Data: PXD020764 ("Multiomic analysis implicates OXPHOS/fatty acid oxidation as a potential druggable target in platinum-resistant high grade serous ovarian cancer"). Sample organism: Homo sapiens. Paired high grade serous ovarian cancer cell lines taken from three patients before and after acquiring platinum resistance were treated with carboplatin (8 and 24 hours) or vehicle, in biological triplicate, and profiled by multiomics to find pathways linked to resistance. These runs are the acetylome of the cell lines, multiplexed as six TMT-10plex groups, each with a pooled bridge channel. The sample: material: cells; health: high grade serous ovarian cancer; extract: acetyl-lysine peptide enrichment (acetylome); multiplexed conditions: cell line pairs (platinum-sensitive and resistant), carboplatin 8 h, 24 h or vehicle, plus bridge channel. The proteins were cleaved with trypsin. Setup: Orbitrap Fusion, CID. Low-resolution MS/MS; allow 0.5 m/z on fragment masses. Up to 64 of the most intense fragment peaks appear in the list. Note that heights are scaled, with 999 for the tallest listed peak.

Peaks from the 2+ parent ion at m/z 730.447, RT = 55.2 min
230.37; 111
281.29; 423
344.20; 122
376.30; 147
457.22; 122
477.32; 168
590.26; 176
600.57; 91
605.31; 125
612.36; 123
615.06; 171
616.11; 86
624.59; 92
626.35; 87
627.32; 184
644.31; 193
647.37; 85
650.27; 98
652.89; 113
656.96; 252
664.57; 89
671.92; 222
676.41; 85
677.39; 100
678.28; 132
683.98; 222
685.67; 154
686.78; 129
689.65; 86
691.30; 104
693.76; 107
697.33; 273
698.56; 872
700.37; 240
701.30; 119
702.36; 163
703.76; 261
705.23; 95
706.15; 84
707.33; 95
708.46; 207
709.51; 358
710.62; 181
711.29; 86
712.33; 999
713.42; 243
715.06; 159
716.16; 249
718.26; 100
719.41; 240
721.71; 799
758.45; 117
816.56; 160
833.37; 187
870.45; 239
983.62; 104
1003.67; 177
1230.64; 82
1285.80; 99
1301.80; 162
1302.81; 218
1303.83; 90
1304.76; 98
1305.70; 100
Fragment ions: 721.71 (p-18^2) | 719.41 (y4) | 870.45 (b5) | 833.37 (y5) | 627.32 (b3) | 1003.67 (y6) | 590.26 (y3) | 477.32 (y2) | 702.36 (y4-17) | 376.30 (y1) | 457.22 (b2) | 344.20 (b1) | 983.62 (b6)
What it could be:
  [+229.1629]-NLK[+42.0106]NEITK[+229.1629] (0.99)
Mods: a TMT 6/10/11-plex tag on the N-terminus, acetylation on K3 and a TMT 6/10/11-plex tag on K8
Formula: C59[13C]8H116N14[15N]2O19
Monoisotopic mass: 1458.8812 Da
Share of listed intensity explained: 23%
Backbone bonds with an ion: 7 of 7
Protein match: Coatomer subunit alpha (COPA, P53621)
Neutral mass: 1458.879 Da
Order taken from the database: none